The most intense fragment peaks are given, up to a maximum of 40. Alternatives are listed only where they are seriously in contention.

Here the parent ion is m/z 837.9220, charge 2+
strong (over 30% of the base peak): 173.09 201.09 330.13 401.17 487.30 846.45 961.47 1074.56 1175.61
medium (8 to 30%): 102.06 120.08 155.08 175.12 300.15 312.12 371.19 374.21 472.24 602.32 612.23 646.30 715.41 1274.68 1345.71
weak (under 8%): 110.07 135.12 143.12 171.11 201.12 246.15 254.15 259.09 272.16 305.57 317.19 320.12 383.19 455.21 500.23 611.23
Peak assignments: y1 at 175.12 | y2 at 246.15 | y3 at 317.19 | y4 at 374.21 | y5 at 487.30 | y6 at 602.32 | y7 at 715.41 | y8 at 846.45 | y9 at 961.47 | y10 at 1074.56 | y11 at 1175.61 | y12 at 1274.68 | y13 at 1345.71 | b2 at 201.09 | b3 at 330.13 | b4 at 401.17 | b5 at 500.23 | y9-H2O++ at 472.24 | b3-H2O at 312.12 | a2 at 173.09 | internal AV-CO at 143.12 | internal AV at 171.11 | internal VT at 201.12 | internal AVT-H2O at 254.15 | internal EE at 259.09 | internal AVT at 272.16 | internal EAV at 300.15 | imm E at 102.06
Possible identities:
1. AEEAVTLDMLDLGAAR (very high)
Calculated mass: 1673.8294 Da; Mass error: +0.0 ppm; Share of listed intensity explained: 86%; Bond coverage: 14 of 15; Source protein: ATP synthase F(1) complex subunit delta, mitochondrial (Atp5f1d, Q9D3D9); Species: Mus musculus; Precursor neutral mass: 1673.829 Da; Order not fixed by the main ion series: A1-E2

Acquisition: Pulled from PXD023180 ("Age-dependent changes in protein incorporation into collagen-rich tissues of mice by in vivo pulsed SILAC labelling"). Source species: Mus musculus. Sample conditions: treatment: pulsed SILAC heavy lysine diet. The digest was prepared with trypsin. The technique used to fragment the peptides was HCD.